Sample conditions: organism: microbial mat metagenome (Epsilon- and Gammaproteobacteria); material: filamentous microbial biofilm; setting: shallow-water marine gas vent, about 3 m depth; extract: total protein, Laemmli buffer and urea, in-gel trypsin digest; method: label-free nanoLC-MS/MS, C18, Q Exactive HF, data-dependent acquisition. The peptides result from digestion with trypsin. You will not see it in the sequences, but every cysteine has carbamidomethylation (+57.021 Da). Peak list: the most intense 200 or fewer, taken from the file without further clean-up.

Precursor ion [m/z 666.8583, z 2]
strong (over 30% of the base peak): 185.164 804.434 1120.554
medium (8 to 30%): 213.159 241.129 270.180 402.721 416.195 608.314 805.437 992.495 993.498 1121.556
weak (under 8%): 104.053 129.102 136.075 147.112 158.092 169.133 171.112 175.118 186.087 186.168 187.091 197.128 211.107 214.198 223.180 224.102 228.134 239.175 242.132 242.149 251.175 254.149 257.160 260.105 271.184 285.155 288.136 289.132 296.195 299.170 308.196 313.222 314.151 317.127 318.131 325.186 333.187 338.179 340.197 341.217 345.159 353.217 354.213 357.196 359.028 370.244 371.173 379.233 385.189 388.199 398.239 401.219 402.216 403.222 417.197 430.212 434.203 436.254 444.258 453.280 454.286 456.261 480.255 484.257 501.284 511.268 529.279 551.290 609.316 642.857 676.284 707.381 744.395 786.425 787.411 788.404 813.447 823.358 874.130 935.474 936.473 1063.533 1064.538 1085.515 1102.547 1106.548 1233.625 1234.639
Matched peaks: 175.118 [y1 +R]; 333.187 [y3 +GT]; 480.255 [y4 +F]; 551.290 [y5 +A]; 608.314 [y6 +G]; 707.381 [y7 +V]; 804.434 [y8 +P]; 402.721 [y8^2+]; 935.474 [y9 +M]; 992.495 [y10 +G]; 1063.533 [y11 +A]; 1120.554 [y12 +G]; 213.159 [b2 +VI]; 270.180 [b3 +G]; 341.217 [b4 +A]; 398.239 [b5 +G]; 529.279 [b6 +M]; 158.092 [y1-17]; 786.425 [y8-18]; 787.411 [y8-17]; 1102.547 [y12-18]; 511.268 [b6-18]; 185.164 [a2]; 313.222 [a4]; 370.244 [a5]; 501.284 [a6]; 169.133 [int PV-28]; 171.112 [int IG]; 186.087 [int GAG]; 197.128 [int PV]; 228.134 [int VGA]; 242.149 [int IGA]; 254.149 [int PVG]; 260.105 [int AGM]; 299.170 [int IGAG]; 317.127 [int GAGM]; 325.186 [int PVGA]; 385.189 [int GMPV]; 104.053 [M immonium]; 186.168 [a2 isotope]; 187.091 [int GAG isotope]; 271.184 [b3 isotope]; 318.131 [int GAGM isotope]; 403.222 [y8^2+ isotope]; 609.316 [y6 isotope]; 805.437 [y8 isotope]; 936.473 [y9 isotope]; 993.498 [y10 isotope]; 1064.538 [y11 isotope]; 1121.556 [y12 isotope]
Best candidate: VIGAGMPVGAFGTR (confidence 0.99)
Modifications: none
Monoisotopic mass: 1331.7020 Da
Error: +0.0 ppm
Matched intensity: 83%
Bond coverage: 11 of 13
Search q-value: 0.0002
Residues the ladder does not order: V1-I2, G12-T13